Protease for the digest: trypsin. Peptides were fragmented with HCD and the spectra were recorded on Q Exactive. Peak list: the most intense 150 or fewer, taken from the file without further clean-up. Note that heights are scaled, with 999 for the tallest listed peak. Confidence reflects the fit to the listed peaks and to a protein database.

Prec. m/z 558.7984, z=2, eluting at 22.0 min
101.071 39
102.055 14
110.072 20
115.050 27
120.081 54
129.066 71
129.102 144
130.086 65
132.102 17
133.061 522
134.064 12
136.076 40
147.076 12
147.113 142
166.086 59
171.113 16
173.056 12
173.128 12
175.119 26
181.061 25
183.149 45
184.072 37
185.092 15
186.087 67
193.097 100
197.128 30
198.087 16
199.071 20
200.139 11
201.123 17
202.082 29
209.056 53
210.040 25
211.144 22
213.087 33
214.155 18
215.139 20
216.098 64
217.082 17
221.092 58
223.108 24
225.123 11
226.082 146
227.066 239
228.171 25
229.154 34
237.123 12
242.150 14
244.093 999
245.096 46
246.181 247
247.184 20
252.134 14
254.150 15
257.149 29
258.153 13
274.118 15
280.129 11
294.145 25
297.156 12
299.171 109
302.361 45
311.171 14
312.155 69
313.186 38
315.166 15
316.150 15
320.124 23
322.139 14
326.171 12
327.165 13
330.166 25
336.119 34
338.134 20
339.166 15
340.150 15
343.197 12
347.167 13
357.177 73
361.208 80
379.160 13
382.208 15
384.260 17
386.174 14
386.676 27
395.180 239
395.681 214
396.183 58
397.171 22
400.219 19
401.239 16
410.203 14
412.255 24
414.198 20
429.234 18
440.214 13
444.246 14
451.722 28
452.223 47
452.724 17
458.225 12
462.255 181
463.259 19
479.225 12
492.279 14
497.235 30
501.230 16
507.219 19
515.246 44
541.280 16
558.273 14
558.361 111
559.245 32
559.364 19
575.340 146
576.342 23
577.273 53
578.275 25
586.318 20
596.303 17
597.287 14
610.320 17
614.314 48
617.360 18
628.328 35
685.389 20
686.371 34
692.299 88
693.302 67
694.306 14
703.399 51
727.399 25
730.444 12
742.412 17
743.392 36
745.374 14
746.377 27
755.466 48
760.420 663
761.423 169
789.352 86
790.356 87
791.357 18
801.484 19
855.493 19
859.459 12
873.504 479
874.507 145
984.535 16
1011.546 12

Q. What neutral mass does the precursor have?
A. 1115.582 Da, which is the difference m/z − 1.00728 multiplied by 2.

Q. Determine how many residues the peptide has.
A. Length: 10 residues.

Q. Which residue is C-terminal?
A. K, that is, lysine.

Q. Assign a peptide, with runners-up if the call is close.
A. DQLGQITDVK (0.99)

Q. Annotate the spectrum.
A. 101.071 = Q immonium; 129.102 = y1-H2O; 130.086 = y1-NH3; 147.113 = y1; 171.113 = internal-LG; 186.087 = internal-GQ; 197.128 = internal-IT-H2O; 199.071 = internal-TD-H2O; 214.155 = internal-QL-CO; 215.139 = internal-IT; 216.098 = a2; 217.082 = internal-TD; 226.082 = b2-H2O; 227.066 = b2-NH3; 228.171 = y2-H2O; 229.154 = y2-NH3; 242.150 = internal-QL; 244.093 = b2; 245.096 = b2 isotope; 246.181 = y2; 247.184 = y2 isotope; 299.171 = internal-QLG; 312.155 = internal-ITD-H2O; 316.150 = internal-TDV; 330.166 = internal-ITD; 339.166 = b3-H2O; 340.150 = b3-NH3; 343.197 = y3-H2O; 357.177 = b3; 361.208 = y3; 397.171 = b4-NH3; 400.219 = internal-GQIT; 412.255 = internal-LGQI; 414.198 = b4; 429.234 = internal-ITDV; 444.246 = y4-H2O; 458.225 = internal-QITD; 462.255 = y4; 463.259 = y4 isotope; 492.279 = y9-H2O++; 575.340 = y5; 576.342 = y5 isotope; 685.389 = y6-H2O; 686.371 = y6-NH3; 703.399 = y6; 742.412 = y7-H2O; 743.392 = y7-NH3; 760.420 = y7; 761.423 = y7 isotope; 855.493 = y8-H2O; 873.504 = y8; 874.507 = y8 isotope; 984.535 = y9-NH3